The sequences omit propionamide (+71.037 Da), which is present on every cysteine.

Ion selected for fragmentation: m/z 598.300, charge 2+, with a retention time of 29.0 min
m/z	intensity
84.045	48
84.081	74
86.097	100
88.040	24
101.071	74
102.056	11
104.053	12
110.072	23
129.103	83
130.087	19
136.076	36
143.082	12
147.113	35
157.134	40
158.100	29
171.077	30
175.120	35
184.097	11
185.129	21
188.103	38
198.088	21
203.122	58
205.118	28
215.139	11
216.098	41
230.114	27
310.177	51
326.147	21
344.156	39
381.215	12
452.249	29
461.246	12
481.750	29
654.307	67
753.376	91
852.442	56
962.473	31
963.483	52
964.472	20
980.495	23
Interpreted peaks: immonium Q-NH3 at 84.045; immonium K-NH3 at 84.081; immonium D at 88.040; immonium Q at 101.071; y1-H2O at 129.103; y1-NH3 at 130.087; immonium Y at 136.076; internal AA at 143.082; y1 at 147.113; a2 at 188.103; b2-H2O at 198.088; b2 at 216.098; internal TQ at 230.114; y2 at 310.177; b3-H2O at 326.147; b3 at 344.156; y3 at 381.215; y4 at 452.249; y9-H2O(2+) at 481.750; y6 at 654.307; y7 at 753.376; y8 at 852.442; y9-NH3 at 963.483; y9 at 980.495
Assignment: NTQVVSDAAYK, high
Modifications: none
Calculated mass: 1194.5881 Da
Share of listed intensity explained: 68%
Bonds covered: 8 of 10
Taxon: Homo sapiens
Neutral mass: 1194.585 Da
Order not shown by the fragments: N1-T2, S6-D7

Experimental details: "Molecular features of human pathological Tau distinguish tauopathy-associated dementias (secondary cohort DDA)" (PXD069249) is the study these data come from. The sample comes from Homo sapiens. Recorded for this sample: material: brain tissue, Brodmann area 39; extract: sarkosyl-insoluble fraction; clinical group: corticobasal degeneration. Digestion: trypsin. Which instrument and fragmentation? Q Exactive HF and HCD.